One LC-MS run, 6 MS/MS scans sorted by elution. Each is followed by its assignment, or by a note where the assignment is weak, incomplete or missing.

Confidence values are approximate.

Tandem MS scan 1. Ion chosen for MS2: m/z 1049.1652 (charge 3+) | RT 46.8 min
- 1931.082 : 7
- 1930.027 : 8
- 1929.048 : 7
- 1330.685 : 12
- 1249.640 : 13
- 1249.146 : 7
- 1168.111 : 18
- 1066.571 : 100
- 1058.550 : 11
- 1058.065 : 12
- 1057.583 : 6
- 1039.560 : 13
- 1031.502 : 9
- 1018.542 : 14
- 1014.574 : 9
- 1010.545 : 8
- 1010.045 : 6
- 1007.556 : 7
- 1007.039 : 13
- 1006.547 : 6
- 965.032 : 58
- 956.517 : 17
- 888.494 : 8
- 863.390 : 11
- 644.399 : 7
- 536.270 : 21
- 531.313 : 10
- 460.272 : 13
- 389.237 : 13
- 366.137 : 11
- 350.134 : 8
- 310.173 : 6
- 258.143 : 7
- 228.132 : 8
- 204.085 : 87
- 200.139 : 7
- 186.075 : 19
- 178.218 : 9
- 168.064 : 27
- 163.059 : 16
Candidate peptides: no peptide assigned

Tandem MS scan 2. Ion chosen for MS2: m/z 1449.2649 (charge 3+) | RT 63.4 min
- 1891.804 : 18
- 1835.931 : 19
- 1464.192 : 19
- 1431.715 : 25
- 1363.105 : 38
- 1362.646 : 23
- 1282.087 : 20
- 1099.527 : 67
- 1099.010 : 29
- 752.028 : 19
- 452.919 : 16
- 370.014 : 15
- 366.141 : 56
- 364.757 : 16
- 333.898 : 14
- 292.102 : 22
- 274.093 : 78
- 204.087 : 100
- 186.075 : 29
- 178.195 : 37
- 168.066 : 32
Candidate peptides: not identified

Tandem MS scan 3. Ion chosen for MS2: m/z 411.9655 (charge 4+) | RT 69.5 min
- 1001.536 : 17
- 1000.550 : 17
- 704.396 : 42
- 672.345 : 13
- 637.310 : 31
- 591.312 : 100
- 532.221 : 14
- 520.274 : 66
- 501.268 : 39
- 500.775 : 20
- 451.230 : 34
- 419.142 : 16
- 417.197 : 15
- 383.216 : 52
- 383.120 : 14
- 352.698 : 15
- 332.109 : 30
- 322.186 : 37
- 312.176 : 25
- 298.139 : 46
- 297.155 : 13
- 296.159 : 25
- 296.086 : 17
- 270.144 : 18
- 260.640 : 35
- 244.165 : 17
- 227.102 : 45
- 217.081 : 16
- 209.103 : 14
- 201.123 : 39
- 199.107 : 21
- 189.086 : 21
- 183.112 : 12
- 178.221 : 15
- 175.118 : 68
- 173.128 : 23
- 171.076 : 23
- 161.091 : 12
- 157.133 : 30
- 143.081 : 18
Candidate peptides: no peptide assigned

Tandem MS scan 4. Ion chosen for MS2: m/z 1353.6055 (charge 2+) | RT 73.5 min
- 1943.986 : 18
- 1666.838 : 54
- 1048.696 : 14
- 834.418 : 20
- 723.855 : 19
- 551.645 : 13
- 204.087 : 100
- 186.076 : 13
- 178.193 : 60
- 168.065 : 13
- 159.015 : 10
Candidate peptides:
1) GMMYWTVVGDHSHIEEAAMDGTLR (0.60)
Marked peaks:
- 1943.986 : 18 <n/a>
- 1666.838 : 54 <n/a>
- 1048.696 : 14 <n/a>
- 834.418 : 20 <y8>
- 723.855 : 19 <n/a>
- 551.645 : 13 <n/a>
- 204.087 : 100 <n/a>
- 186.076 : 13 <n/a>
- 178.193 : 60 <n/a>
- 168.065 : 13 <n/a>
- 159.015 : 10 <n/a>

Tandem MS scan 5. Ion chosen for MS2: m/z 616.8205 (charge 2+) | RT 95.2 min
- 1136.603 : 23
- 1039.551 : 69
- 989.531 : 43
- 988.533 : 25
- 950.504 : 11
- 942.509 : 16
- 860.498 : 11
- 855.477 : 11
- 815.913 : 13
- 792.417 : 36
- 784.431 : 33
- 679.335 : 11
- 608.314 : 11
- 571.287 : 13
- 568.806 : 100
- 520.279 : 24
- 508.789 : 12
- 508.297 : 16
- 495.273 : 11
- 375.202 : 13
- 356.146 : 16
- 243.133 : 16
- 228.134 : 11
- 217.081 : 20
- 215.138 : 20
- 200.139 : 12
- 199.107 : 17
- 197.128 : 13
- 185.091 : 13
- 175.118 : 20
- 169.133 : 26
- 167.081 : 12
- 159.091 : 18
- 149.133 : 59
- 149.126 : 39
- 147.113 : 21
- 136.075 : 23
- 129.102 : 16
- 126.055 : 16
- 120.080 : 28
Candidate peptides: no confident match

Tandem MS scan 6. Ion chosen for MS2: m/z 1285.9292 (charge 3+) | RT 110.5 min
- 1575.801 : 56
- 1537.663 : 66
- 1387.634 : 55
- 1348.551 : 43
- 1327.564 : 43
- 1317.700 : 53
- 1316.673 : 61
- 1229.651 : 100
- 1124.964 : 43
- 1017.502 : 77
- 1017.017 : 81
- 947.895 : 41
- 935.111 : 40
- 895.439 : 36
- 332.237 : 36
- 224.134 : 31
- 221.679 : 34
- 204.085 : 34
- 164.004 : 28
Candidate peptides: unassigned

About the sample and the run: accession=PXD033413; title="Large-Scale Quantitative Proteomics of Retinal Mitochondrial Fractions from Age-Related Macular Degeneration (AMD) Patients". The biological source of the sample is Homo sapiens. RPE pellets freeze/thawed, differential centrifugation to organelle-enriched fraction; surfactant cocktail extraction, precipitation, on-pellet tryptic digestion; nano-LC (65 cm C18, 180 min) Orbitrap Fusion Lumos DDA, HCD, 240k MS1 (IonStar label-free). Recorded for this sample: material: retinal pigment epithelium, organelle-enriched fraction; clinical group: no AMD (Minnesota Grading System stage 1). enzyme=trypsin. Acquisition instrument: Orbitrap Fusion Lumos.